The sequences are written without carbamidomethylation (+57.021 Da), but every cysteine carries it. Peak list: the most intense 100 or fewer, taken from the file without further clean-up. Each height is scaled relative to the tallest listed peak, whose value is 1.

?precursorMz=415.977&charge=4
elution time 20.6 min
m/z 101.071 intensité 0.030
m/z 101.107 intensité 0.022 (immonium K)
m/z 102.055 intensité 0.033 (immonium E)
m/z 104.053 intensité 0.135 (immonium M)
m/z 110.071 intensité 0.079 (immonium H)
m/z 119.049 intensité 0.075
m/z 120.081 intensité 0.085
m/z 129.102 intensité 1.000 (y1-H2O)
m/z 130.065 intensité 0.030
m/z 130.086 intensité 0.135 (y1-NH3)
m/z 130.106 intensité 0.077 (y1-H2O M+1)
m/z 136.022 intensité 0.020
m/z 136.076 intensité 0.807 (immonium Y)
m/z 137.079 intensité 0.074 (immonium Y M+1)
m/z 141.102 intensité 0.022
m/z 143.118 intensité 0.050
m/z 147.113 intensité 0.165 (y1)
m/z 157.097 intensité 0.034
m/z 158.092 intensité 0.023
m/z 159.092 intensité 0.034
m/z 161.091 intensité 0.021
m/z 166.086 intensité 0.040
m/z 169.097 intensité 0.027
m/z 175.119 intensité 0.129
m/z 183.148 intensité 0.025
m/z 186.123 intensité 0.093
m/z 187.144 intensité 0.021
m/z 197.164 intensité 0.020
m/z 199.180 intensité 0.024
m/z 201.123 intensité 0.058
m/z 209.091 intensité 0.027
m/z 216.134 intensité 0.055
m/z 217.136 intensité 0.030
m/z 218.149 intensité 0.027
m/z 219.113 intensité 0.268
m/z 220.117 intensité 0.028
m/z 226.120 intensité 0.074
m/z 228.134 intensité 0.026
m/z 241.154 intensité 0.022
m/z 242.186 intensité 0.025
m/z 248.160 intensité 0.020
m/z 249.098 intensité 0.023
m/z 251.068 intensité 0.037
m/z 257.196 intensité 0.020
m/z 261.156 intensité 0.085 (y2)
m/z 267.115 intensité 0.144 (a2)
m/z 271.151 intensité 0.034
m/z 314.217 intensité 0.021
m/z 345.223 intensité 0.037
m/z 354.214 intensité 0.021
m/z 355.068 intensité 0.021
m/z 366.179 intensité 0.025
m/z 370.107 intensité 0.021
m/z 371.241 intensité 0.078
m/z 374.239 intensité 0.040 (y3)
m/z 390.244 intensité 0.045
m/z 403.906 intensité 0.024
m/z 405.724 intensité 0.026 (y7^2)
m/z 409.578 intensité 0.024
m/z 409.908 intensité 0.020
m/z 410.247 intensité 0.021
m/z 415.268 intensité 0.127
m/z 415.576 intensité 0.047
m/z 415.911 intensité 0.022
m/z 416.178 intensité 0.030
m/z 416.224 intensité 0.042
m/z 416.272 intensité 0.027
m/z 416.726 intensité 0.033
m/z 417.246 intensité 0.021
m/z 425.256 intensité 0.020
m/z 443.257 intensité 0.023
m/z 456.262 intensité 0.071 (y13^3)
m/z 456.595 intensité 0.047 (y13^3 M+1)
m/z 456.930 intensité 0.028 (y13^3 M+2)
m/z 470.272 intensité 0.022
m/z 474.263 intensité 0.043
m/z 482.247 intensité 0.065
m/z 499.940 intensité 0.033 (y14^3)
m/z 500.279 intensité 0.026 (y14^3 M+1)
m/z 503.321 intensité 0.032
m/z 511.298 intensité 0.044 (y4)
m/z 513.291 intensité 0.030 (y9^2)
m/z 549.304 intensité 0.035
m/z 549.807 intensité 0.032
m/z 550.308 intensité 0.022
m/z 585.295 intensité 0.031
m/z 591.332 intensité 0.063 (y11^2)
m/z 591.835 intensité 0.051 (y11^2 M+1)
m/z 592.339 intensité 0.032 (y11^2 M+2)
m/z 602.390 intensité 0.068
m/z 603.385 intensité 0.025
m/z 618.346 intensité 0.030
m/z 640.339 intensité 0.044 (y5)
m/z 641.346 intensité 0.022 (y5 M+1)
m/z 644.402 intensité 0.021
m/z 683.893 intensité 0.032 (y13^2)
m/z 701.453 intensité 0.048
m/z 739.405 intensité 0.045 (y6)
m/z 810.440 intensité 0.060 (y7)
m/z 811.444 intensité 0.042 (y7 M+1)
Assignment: YMGKGVSKAVEHINK
Estimated confidence: near certain, 99%
Theoretical neutral mass: 1659.8767 Da
Species: Homo sapiens

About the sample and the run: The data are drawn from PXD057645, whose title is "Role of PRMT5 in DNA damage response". The material is from Homo sapiens. Digestion was done with trypsin. Fragment spectra were generated by HCD and measured on Orbitrap Exploris 240.